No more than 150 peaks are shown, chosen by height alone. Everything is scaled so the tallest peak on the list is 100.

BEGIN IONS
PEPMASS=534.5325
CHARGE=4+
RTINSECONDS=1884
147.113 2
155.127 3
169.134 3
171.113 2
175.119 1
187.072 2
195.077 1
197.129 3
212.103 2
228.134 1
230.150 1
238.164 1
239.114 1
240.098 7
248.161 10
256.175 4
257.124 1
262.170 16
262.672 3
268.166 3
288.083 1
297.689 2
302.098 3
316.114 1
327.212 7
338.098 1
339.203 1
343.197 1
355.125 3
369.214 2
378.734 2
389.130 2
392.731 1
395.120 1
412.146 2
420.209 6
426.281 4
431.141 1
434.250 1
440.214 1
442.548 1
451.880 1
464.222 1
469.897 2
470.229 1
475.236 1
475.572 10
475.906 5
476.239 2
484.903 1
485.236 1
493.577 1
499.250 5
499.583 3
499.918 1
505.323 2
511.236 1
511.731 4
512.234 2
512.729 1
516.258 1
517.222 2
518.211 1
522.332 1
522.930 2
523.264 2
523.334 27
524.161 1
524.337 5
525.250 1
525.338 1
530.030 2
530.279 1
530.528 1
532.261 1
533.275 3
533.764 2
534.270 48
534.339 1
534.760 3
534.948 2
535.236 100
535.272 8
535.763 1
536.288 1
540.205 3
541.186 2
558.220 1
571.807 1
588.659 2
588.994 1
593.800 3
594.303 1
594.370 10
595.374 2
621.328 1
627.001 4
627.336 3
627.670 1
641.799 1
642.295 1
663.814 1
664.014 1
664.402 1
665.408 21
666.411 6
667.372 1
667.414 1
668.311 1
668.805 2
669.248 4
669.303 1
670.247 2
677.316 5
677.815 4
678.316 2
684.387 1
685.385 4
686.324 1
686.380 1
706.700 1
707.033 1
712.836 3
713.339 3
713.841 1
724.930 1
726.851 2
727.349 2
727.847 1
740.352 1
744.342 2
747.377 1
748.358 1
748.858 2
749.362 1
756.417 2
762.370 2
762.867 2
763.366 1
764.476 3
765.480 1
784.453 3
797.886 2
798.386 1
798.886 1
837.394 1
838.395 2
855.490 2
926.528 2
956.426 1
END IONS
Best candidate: QQDGEEPK[Label:13C(6)15N(2)]K[Label:13C(6)15N(2)]DEAVAAPVATK[Label:13C(6)15N(2)] (prob. 99%)
PTMs: a heavy SILAC label on K8, a heavy SILAC label on K9 and a heavy SILAC label on K20; Molecular formula: C71[13C]18H147N19[15N]6O34; Calculated mass: 2134.0968 Da; Intensity explained: 41%; Backbone bonds with an ion: 12 of 19; From protein: Failed axon connections (fax, Q95RI5); Taxon: Drosophila melanogaster; Order not shown by the fragments: G4-E5, P7-A12
What each peak is: 155.127 -> y(1) +K[Label:13C(6)15N(2)], 256.175 -> y(2) +T, 327.212 -> y(3) +A, 426.281 -> y(4) +V, 523.334 -> y(5) +P, 262.170 -> y(5)^2, 594.370 -> y(6) +A, 297.689 -> y(6)^2, 665.408 -> y(7) +A, 764.476 -> y(8) +V, 724.930 -> y(14)^2, 588.659 -> y(17)^3 +GEE, 627.001 -> y(18)^3 +D, 257.124 -> b(2) +QQ, 558.220 -> b(5) +DGE, 686.324 -> b(12)^2, 238.164 -> y(2)-18, 505.323 -> y(5)-18, 239.114 -> b(2)-18, 240.098 -> b(2)-17, 355.125 -> b(3)-17, 412.146 -> b(4)-17, 540.205 -> b(5)-18, 541.186 -> b(5)-17, 669.248 -> b(6)-18, 641.799 -> b(11)-18^2, 677.316 -> b(12)-18^2, 726.851 -> b(13)-18^2, 762.370 -> b(14)-18^2, 797.886 -> b(15)-18^2, 530.030 -> precursor-18^4, 530.279 -> precursor-17^4, 169.134 -> internal PV-28, 171.113 -> internal AV, 187.072 -> internal GE, 197.129 -> internal PV, 268.166 -> internal APV, 302.098 -> internal DGE, 316.114 -> internal GEE, 339.203 -> internal VAAP, 369.214 -> internal PVAT, 431.141 -> internal DGEE, 685.385 -> internal PK[Label:13C(6)15N(2)]K[Label:13C(6)15N(2)]DEA, 262.672 -> y(5)^2 13C, 524.337 -> y(5) 13C, 525.338 -> y(5) 13C2, 530.528 -> precursor-17^4 13C, 588.994 -> y(17)^3 13C, 595.374 -> y(6) 13C, 627.336 -> y(18)^3 13C, 627.670 -> y(18)^3 13C2, 642.295 -> b(11)-18^2 13C, 666.411 -> y(7) 13C, 667.414 -> y(7) 13C2, 670.247 -> b(6)-18 13C, 677.815 -> b(12)-18^2 13C, 678.316 -> b(12)-18^2 13C2, 727.349 -> b(13)-18^2 13C, 727.847 -> b(13)-18^2 13C2, 762.867 -> b(14)-18^2 13C, 763.366 -> b(14)-18^2 13C2, 765.480 -> y(8) 13C, 798.386 -> b(15)-18^2 13C, 798.886 -> b(15)-18^2 13C2

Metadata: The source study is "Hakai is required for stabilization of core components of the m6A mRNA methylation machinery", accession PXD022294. The sample was taken from Drosophila melanogaster. Recorded for this sample: strain: S2R+; material: cells; silac mix: Hakai knockdown (heavy) vs lacZ control knockdown (light), forward. Protease: trypsin. Peptides were fragmented with HCD and the spectra were recorded on Q Exactive Plus.